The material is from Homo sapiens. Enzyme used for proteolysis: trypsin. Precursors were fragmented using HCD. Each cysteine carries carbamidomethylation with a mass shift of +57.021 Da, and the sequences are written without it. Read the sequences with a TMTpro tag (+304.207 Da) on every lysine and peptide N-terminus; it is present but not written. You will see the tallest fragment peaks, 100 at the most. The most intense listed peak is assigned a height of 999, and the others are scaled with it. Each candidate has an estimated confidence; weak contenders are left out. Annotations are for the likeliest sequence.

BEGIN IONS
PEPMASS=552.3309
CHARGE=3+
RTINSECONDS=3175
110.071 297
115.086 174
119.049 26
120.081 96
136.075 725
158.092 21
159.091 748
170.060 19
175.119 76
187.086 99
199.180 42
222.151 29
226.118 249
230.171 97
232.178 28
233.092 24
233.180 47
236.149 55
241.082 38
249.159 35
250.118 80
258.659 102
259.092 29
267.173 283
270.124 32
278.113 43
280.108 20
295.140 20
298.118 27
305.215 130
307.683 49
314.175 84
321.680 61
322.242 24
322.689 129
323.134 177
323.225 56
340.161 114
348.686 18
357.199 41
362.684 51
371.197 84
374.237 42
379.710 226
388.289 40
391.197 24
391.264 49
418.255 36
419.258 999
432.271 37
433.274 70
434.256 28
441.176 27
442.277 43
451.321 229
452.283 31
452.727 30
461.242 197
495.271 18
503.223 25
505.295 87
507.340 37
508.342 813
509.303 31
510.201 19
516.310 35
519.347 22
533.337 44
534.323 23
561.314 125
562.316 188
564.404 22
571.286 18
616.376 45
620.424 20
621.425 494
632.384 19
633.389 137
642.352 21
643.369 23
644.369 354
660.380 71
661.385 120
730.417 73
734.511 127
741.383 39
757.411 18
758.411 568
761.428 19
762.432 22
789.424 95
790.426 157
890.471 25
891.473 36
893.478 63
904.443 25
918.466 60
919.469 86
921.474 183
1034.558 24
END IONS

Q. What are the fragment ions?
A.
136.075  Y immonium
226.118  int. PQ
250.118  int. NY-CO
278.113  int. NY
305.215  cleaved tag
340.161  int. PQN
391.197  int. NYL
391.264  a1
419.258  b1
451.321  y1
503.223  int. PQNY
508.342  y2
516.310  b2
616.376  a3
621.425  y3
644.369  b3
730.417  a4
734.511  y4
741.383  b4-NH3
758.411  b4
893.478  a5
904.443  b5-NH3
921.474  b5
1034.558  b6

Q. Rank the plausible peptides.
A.
1. NPQNYLLGK | confident

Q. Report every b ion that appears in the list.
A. b1, b2, b3, b4, b5 and b6.